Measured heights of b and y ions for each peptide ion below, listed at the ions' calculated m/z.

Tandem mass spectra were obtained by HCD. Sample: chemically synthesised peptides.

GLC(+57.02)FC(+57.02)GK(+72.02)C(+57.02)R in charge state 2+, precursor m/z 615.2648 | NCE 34
mz 171.1128 intens 100.0 (b2)
mz 175.1190 intens 68.9 (y1)
mz 331.1435 intens 15.3 (b3)
mz 592.2872 intens 62.8 (y4)
mz 638.2425 intens 6.7 (b5)

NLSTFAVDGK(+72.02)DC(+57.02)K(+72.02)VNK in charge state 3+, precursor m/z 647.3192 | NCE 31
mz 131.0815 intens 5.9 (y2^2)
mz 147.1128 intens 66.5 (y1)
mz 228.1343 intens 75.4 (b2)
mz 261.1557 intens 100.0 (y2)
mz 360.2242 intens 29.9 (y3)
mz 416.2140 intens 16.2 (b4)
mz 546.7713 intens 15.2 (y8^2)
mz 560.3402 intens 10.5 (y4)
mz 563.2824 intens 4.8 (b5)
mz 634.3195 intens 25.1 (b6)
mz 690.8087 intens 0.8 (b12^2)
mz 720.3709 intens 4.1 (y5)
mz 733.3879 intens 3.5 (b7)
mz 762.8718 intens 1.5 (y12^2)
mz 790.8667 intens 1.2 (b13^2)
mz 848.4149 intens 34.2 (b8)
mz 905.4363 intens 3.5 (b9)
mz 1092.5354 intens 6.5 (y8)
mz 1207.5624 intens 0.7 (y9)
mz 1220.5793 intens 3.3 (b11)

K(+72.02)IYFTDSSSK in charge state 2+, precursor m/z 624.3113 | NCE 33
mz 147.1128 intens 17.4 (y1)
mz 234.1448 intens 14.9 (y2)
mz 314.2074 intens 25.4 (b2)
mz 321.1768 intens 14.4 (y3)
mz 408.2089 intens 25.1 (y4)
mz 477.2708 intens 9.0 (b3)
mz 523.2358 intens 13.1 (y5)
mz 624.2835 intens 24.7 (y6)
mz 771.3519 intens 30.4 (y7)
mz 934.4153 intens 100.0 (y8)
mz 1047.4993 intens 15.6 (y9)

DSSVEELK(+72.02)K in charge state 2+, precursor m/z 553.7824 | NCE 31
mz 147.1128 intens 53.3 (y1)
mz 203.0663 intens 39.8 (b2)
mz 290.0983 intens 13.9 (b3)
mz 347.2289 intens 42.2 (y2)
mz 389.1667 intens 3.1 (b4)
mz 409.2369 intens 6.1 (y6^2)
mz 452.7529 intens 5.8 (y7^2)
mz 460.3130 intens 27.6 (y3)
mz 496.2690 intens 2.0 (y8^2)
mz 518.2093 intens 2.4 (b5)
mz 589.3555 intens 32.5 (y4)
mz 647.2519 intens 0.5 (b6)
mz 718.3981 intens 100.0 (y5)
mz 760.3359 intens 2.0 (b7)
mz 817.4666 intens 29.9 (y6)
mz 904.4986 intens 40.1 (y7)
mz 960.4520 intens 0.5 (b8)
mz 991.5306 intens 1.3 (y8)

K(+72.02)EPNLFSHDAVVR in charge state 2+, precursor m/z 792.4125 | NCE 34
mz 175.1190 intens 37.0 (y1)
mz 274.1874 intens 5.6 (y2)
mz 330.1660 intens 20.3 (b2)
mz 348.6930 intens 5.1 (y6^2)
mz 373.2558 intens 3.6 (y3)
mz 444.2929 intens 27.5 (y4)
mz 465.7432 intens 3.0 (y8^2)
mz 522.2853 intens 8.2 (y9^2)
mz 559.3198 intens 13.3 (y5)
mz 579.3067 intens 8.6 (y10^2)
mz 627.8331 intens 74.4 (y11^2)
mz 696.3787 intens 13.9 (y6)
mz 783.4108 intens 54.2 (y7)
mz 930.4792 intens 70.9 (y8)
mz 1043.5632 intens 25.8 (y9)
mz 1157.6062 intens 15.7 (y10)
mz 1254.6589 intens 100.0 (y11)
mz 1383.7015 intens 10.0 (y12)

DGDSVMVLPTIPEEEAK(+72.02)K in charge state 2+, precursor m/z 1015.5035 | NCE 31
mz 147.1128 intens 2.5 (y1)
mz 173.0557 intens 2.1 (b2)
mz 288.0826 intens 5.4 (b3)
mz 347.2289 intens 3.0 (y2)
mz 375.1147 intens 8.3 (b4)
mz 418.2660 intens 2.5 (y3)
mz 474.1831 intens 11.1 (b5)
mz 547.3086 intens 4.0 (y4)
mz 605.2236 intens 19.5 (b6)
mz 607.3192 intens 4.7 (y10^2)
mz 663.8612 intens 1.1 (y11^2)
mz 676.3512 intens 3.6 (y5)
mz 704.2920 intens 19.5 (b7)
mz 713.3954 intens 0.2 (y12^2)
mz 805.3938 intens 1.1 (y6)
mz 817.3760 intens 7.5 (b8)
mz 902.4465 intens 46.3 (y7)
mz 914.4288 intens 0.7 (b9)
mz 1116.5782 intens 3.7 (y9)
mz 1128.5605 intens 0.2 (b11)
mz 1213.6311 intens 100.0 (y10)
mz 1326.7151 intens 31.9 (y11)
mz 1425.7836 intens 9.4 (y12)
mz 1556.8240 intens 7.2 (y13)
mz 1612.7411 intens 0.1 (b15)

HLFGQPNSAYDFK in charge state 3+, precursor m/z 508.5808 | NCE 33
mz 147.1128 intens 30.1 (y1)
mz 199.6130 intens 1.1 (b3^2)
mz 251.1503 intens 100.0 (b2)
mz 292.1530 intens 1.8 (b5^2)
mz 294.1812 intens 93.3 (y2)
mz 398.2187 intens 28.1 (b3)
mz 409.2082 intens 23.4 (y3)
mz 455.2401 intens 32.8 (b4)
mz 471.2218 intens 8.6 (y8^2)
mz 476.7354 intens 5.8 (b9^2)
mz 558.2671 intens 8.6 (b10^2)
mz 572.2715 intens 35.5 (y4)
mz 583.2987 intens 71.2 (b5)
mz 643.3086 intens 29.9 (y5)
mz 680.3515 intens 2.8 (b6)
mz 730.3406 intens 40.2 (y6)
mz 794.3944 intens 2.3 (b7)
mz 844.3835 intens 23.3 (y7)
mz 941.4363 intens 14.4 (y8)

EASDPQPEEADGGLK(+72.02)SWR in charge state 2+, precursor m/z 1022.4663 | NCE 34
mz 175.1190 intens 10.6 (y1)
mz 201.0870 intens 3.6 (b2)
mz 361.1983 intens 3.5 (y2)
mz 403.1460 intens 6.8 (b4)
mz 448.2303 intens 8.1 (y3)
mz 628.2573 intens 4.4 (b6)
mz 648.3464 intens 5.8 (y4)
mz 708.8413 intens 12.3 (y12^2)
mz 761.4304 intens 1.4 (y5)
mz 818.4519 intens 2.1 (y6)
mz 821.3970 intens 2.3 (y14^2)
mz 875.4734 intens 34.2 (y7)
mz 990.5003 intens 24.3 (y8)
mz 1061.5375 intens 16.3 (y9)
mz 1190.5801 intens 16.3 (y10)
mz 1319.6227 intens 6.5 (y11)
mz 1416.6754 intens 100.0 (y12)
mz 1544.7340 intens 3.9 (y13)
mz 1641.7867 intens 9.2 (y14)

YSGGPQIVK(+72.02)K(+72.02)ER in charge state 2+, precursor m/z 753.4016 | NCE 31
mz 175.1190 intens 34.9 (y1)
mz 251.1026 intens 12.3 (b2)
mz 304.1616 intens 12.3 (y2)
mz 308.1241 intens 2.0 (b3)
mz 365.1456 intens 8.4 (b4)
mz 462.1983 intens 0.5 (b5)
mz 504.2776 intens 44.8 (y3)
mz 522.8060 intens 0.7 (y7^2)
mz 571.3324 intens 63.9 (y8^2)
mz 590.2569 intens 6.5 (b6)
mz 599.8431 intens 10.1 (y9^2)
mz 628.3539 intens 1.6 (y10^2)
mz 666.3457 intens 2.3 (b11^2)
mz 671.8699 intens 4.4 (y11^2)
mz 703.3409 intens 7.2 (b7)
mz 704.3937 intens 66.5 (y4)
mz 802.4094 intens 3.9 (b8)
mz 803.4622 intens 100.0 (y5)
mz 916.5462 intens 54.9 (y6)
mz 1002.5255 intens 4.0 (b9)
mz 1044.6047 intens 20.2 (y7)
mz 1141.6576 intens 31.2 (y8)
mz 1198.6790 intens 10.9 (y9)
mz 1202.6416 intens 0.8 (b10)
mz 1255.7004 intens 17.3 (y10)
mz 1342.7325 intens 4.7 (y11)

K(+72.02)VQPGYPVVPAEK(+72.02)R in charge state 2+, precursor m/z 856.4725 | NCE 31
mz 175.1190 intens 33.9 (y1)
mz 300.1918 intens 68.3 (b2)
mz 375.2350 intens 30.6 (y2)
mz 428.2504 intens 76.9 (b3)
mz 471.2582 intens 11.8 (b8^2)
mz 484.2822 intens 3.4 (y8^2)
mz 525.3031 intens 4.7 (b4)
mz 565.8138 intens 3.1 (y9^2)
mz 575.3148 intens 2.8 (y4)
mz 582.3246 intens 6.0 (b5)
mz 594.3246 intens 40.7 (y10^2)
mz 642.8510 intens 1.9 (y11^2)
mz 672.3675 intens 76.1 (y5)
mz 706.8802 intens 3.6 (y12^2)
mz 745.3879 intens 12.3 (b6)
mz 771.4359 intens 10.4 (y6)
mz 870.5043 intens 0.3 (y7)
mz 967.5571 intens 55.9 (y8)
mz 1040.5775 intens 1.5 (b9)
mz 1130.6205 intens 6.5 (y9)
mz 1187.6418 intens 9.3 (y10)
mz 1284.6947 intens 100.0 (y11)
mz 1412.7533 intens 7.6 (y12)

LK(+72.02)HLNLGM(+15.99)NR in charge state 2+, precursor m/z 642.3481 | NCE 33
mz 175.1190 intens 47.2 (y1)
mz 289.1619 intens 8.2 (y2)
mz 314.2074 intens 27.0 (b2)
mz 451.2664 intens 53.3 (b3)
mz 485.7480 intens 100.0 (y8^2)
mz 493.2188 intens 14.8 (y4)
mz 564.3504 intens 7.8 (b4)
mz 585.8060 intens 12.4 (y9^2)
mz 606.3028 intens 15.4 (y5)
mz 720.3458 intens 62.3 (y6)
mz 833.4298 intens 55.7 (y7)
mz 970.4887 intens 46.9 (y8)

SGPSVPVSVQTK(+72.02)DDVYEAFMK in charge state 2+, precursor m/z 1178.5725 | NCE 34
mz 145.0608 intens 10.5 (b2)
mz 147.1128 intens 44.0 (y1)
mz 242.1135 intens 45.3 (b3)
mz 278.1533 intens 42.0 (y2)
mz 329.1456 intens 52.5 (b4)
mz 425.2217 intens 43.4 (y3)
mz 428.2140 intens 52.0 (b5)
mz 496.2588 intens 60.8 (y4)
mz 625.3014 intens 29.3 (y5)
mz 788.3647 intens 90.7 (y6)
mz 887.4332 intens 54.2 (y7)
mz 1002.4601 intens 57.1 (y8)
mz 1117.4871 intens 53.6 (y9)
mz 1317.6031 intens 43.4 (y10)
mz 1418.6508 intens 63.2 (y11)
mz 1546.7094 intens 49.0 (y12)
mz 1645.7778 intens 38.2 (y13)
mz 1732.8098 intens 49.4 (y14)
mz 1928.9310 intens 100.0 (y16)